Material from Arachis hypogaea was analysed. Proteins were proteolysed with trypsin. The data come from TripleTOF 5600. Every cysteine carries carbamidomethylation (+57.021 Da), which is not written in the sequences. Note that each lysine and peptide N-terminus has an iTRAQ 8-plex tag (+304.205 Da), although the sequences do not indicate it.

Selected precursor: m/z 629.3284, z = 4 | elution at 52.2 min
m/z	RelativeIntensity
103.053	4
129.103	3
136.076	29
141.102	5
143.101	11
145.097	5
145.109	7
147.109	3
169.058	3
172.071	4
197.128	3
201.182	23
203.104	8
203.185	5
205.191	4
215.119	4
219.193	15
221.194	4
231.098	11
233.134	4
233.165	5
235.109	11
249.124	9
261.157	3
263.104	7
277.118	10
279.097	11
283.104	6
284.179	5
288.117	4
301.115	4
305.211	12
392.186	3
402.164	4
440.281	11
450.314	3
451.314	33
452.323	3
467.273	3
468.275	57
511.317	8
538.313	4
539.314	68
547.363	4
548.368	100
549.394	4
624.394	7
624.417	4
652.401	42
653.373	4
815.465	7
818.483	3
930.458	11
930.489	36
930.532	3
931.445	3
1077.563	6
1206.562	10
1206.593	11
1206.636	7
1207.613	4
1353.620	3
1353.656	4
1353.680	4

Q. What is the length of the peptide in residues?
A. Number of residues: 16.

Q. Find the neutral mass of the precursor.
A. By the relation M = (m/z − 1.00728) × 4, M is 2513.284 Da.

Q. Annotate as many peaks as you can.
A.
Y immonium	136.076
int GN	172.071
int VP	197.128
int TE-CO	203.104
int TE	231.098
int FL-CO	233.165
int DF-CO	235.109
int FE-CO	249.124
int FL	261.157
int DF	263.104
int FE	277.118
int YD	279.097
int EGN-H2O	283.104
int TEG	288.117
int EGN	301.115
intact tag	305.211
int TEGN	402.164
a1	440.281
y1	451.314
b1	468.275
a2	511.317
b2	539.314
y2	548.368
a3	624.394
b3	652.401
b4	815.465
b5	930.489
y6-NH3	930.532
b6	1077.563
b7	1206.593
b8	1353.656

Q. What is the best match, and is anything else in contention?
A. YAIYDFEFLTEGNVPK
Confidence in the match: confident, 99%

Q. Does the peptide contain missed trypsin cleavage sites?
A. Count: 0.

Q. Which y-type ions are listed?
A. y1 and y2.